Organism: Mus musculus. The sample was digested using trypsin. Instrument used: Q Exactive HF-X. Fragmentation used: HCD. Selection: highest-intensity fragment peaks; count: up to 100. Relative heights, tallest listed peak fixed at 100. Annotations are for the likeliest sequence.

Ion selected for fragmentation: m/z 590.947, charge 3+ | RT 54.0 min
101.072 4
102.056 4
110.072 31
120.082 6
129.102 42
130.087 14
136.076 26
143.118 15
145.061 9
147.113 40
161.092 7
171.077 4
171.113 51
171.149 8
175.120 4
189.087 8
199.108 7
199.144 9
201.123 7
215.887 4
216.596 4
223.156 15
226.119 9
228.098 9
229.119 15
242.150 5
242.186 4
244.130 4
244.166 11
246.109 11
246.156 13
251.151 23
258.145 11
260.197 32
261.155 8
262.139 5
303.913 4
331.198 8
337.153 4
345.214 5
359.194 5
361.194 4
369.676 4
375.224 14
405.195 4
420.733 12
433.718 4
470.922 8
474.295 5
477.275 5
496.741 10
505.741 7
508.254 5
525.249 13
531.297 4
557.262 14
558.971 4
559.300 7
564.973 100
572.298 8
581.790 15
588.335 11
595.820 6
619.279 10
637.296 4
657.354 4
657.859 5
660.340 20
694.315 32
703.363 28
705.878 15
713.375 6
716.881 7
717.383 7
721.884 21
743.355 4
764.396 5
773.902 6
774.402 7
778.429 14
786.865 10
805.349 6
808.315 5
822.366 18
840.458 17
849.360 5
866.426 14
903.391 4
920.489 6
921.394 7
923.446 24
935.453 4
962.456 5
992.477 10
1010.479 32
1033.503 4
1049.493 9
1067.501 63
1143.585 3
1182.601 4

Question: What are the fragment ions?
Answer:
102.056 imm. E
110.072 imm. H
129.102 y1-18
130.087 y1-17
147.113 y1
171.113 a2
199.108 b2
244.130 y2-18
258.145 a3
262.139 y2
369.676 b7(2+)
405.195 b8(2+)
557.262 y15(3+)
619.279 y5
743.355 y13(2+)
786.865 y14(2+)
849.360 y7
962.456 y8
1033.503 y9

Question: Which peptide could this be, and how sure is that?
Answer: TPSVESHALTEPMEDK [99%]
Probably co-isolated: IGSGYDNVDIK/2 at m/z 590.80, with y2 260.197, y3 375.224, y4 474.295, y5 588.335, y6 703.363, y7 866.426, b9 921.394, y8 923.446, y9 1010.479, y10 1067.501